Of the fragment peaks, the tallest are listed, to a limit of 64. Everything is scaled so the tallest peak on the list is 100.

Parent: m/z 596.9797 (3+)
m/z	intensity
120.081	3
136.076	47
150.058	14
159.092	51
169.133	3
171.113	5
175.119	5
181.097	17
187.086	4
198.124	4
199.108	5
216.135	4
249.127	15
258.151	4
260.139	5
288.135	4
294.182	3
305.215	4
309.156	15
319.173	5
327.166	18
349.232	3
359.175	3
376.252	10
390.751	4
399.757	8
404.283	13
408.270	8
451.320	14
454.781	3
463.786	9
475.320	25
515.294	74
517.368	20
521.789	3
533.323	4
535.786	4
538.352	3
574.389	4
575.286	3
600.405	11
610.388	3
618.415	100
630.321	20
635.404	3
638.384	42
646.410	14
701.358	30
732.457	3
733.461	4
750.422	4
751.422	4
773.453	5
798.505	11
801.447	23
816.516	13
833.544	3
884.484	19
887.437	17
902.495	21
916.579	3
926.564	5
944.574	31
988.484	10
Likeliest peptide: [TMTpro]-AVYYTWADPVGSR (99%)
PTMs: a TMTpro tag on the N-terminus
Calculated monoisotopic mass: 1787.9167 Da
Explained intensity: 50%
Cleavages seen: 10 of 12
From protein: Intermembrane lipid transfer protein VPS13A (Vps13a, Q5H8C4)
Residues: 2437-2449
Taxon: Mus musculus
Measured neutral mass: 1787.917 Da
Order not fixed by the main ion series: P9-V10, G11-S12
Peak assignments: 136.08 -> immonium Y, 159.09 -> immonium W, 175.12 -> y1, 258.15 -> y5++, 260.14 -> int(TW-CO), 288.14 -> int(TW), 305.22 -> intact tag, 319.17 -> y3, 376.25 -> b1, 475.32 -> b2, 515.29 -> y5, 610.39 -> a3, 630.32 -> y6, 638.38 -> b3, 701.36 -> y7, 773.45 -> a4, 801.45 -> b4, 884.48 -> b5-H2O, 887.44 -> y8, 902.50 -> b5, 988.48 -> y9

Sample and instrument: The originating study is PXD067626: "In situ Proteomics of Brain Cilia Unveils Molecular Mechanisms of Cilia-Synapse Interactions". The analysed material came from Mus musculus. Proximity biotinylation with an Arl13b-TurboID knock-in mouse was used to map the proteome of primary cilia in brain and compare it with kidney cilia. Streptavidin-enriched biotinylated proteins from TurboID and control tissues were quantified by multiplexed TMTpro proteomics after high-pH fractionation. The protease here was trypsin. Method used for fragmentation: HCD.